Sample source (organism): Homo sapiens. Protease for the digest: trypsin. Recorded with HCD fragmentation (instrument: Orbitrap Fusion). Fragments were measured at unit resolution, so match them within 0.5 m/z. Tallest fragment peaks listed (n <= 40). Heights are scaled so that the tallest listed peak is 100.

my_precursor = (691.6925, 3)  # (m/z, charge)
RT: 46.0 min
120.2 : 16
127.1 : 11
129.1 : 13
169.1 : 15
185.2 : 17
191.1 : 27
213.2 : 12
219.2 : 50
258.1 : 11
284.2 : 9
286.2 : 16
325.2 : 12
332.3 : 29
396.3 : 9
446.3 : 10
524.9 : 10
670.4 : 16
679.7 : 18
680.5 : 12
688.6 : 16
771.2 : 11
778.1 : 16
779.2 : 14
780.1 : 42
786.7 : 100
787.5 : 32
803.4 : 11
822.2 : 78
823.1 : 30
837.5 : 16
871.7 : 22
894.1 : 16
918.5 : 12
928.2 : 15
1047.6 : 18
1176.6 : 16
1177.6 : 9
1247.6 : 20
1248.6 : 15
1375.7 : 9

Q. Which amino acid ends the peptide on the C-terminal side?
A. Lysine, symbol K.

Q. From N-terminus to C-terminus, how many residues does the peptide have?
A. It has 20 residues.

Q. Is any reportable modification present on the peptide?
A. None.

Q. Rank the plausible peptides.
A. FALVAPVQAEEDSGNVNGKK
Estimated confidence: secure

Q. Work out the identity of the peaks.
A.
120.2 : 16 [?]
127.1 : 11 [?]
129.1 : 13 [y1-H2O]
169.1 : 15 [?]
185.2 : 17 [?]
191.1 : 27 [a2]
213.2 : 12 [?]
219.2 : 50 [b2]
258.1 : 11 [?]
284.2 : 9 [?]
286.2 : 16 [?]
325.2 : 12 [?]
332.3 : 29 [y3 or b3]
396.3 : 9 [?]
446.3 : 10 [y4]
524.9 : 10 [?]
670.4 : 16 [a7 or b13-H2O(2+)]
679.7 : 18 [b13(2+) or y13-H2O(2+)]
680.5 : 12 [?]
688.6 : 16 [y13(2+)]
771.2 : 11 [?]
778.1 : 16 [?]
779.2 : 14 [?]
780.1 : 42 [?]
786.7 : 100 [y15(2+)]
787.5 : 32 [?]
803.4 : 11 [y8]
822.2 : 78 [y16(2+)]
823.1 : 30 [?]
837.5 : 16 [?]
871.7 : 22 [y17(2+) or b17(2+)]
894.1 : 16 [?]
918.5 : 12 [y9]
928.2 : 15 [y18(2+)]
1047.6 : 18 [y10]
1176.6 : 16 [y11]
1177.6 : 9 [y11 13C]
1247.6 : 20 [y12]
1248.6 : 15 [y12 13C]
1375.7 : 9 [y13]

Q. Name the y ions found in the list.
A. y4, y8, y9, y10, y11, y12, y13, y15, y16 and y18.

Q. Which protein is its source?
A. Histone-lysine N-methyltransferase NSD2 (NSD2, O96028), residues 506 to 525.

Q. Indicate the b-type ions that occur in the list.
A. b2.